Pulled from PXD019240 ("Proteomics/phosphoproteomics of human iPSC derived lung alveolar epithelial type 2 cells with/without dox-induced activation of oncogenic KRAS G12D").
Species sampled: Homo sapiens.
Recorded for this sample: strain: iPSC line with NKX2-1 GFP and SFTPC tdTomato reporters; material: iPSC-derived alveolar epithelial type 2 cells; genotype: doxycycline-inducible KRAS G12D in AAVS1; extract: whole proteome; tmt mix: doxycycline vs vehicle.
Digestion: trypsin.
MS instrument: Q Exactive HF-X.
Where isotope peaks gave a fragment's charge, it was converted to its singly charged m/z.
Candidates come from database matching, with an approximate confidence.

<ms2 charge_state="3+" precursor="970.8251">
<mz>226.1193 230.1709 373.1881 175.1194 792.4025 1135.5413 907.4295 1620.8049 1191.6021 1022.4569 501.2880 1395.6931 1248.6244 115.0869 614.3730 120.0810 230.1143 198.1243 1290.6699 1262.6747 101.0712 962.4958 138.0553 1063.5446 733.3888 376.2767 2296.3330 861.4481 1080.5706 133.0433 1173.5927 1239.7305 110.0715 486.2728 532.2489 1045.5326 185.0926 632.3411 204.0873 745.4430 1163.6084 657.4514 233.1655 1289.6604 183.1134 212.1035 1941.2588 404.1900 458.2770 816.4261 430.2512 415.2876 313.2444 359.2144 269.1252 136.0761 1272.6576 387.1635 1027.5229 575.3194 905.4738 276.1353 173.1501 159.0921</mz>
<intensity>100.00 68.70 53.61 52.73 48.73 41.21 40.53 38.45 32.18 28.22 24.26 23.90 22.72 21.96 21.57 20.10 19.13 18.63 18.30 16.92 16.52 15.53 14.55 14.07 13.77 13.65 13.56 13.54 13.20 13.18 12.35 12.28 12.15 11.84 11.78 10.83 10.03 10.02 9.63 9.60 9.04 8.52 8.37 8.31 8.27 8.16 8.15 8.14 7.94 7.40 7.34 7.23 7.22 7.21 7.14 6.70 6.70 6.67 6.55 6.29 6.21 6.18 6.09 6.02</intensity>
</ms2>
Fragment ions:
175.12 y1 +R
404.19 y3 +ND
532.25 y4 +Q
792.40 y6 +FI
907.43 y7 +D
1022.46 y8 +D
1135.54 y9 +L
1248.62 y10 +I
1395.69 y11 +F
1620.80 y13 +PQ
230.11 b3 +GAT
861.45 b7
962.50 b8 +T
1063.54 b9 +T
1191.60 b10 +Q
1290.67 b11 +V
387.16 y3-NH3
212.10 b3-H2O
269.13 b4-H2O
1045.53 b9-H2O
1173.59 b10-H2O
1272.66 b11-H2O
101.07 a2
1163.61 a10
1262.67 a11
198.12 int(PQ-CO)
226.12 int(PQ)
276.14 int(QF)
373.19 int(PQF)
415.29 int(GK[TMT6plex])
486.27 int(PQFI)
575.32 int(C[Carbamidomethyl]GK[TMT6plex])
632.34 int(GC[Carbamidomethyl]GK[TMT6plex])
120.08 imm. F
133.04 imm. C(cam)
230.17 cleaved tag
Hits:
1) GATGC[Carbamidomethyl]GK[TMT6plex]TTQVPQFILDDFIQNDR, very high
Modifications: carbamidomethylation on C5 and a TMT 6/10/11-plex tag on K7; Chemical formula: C123[13C]4H201N34[15N]O41S; Theoretical neutral mass: 2909.4544 Da; Error: -0.3 ppm; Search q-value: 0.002; Organism: Homo sapiens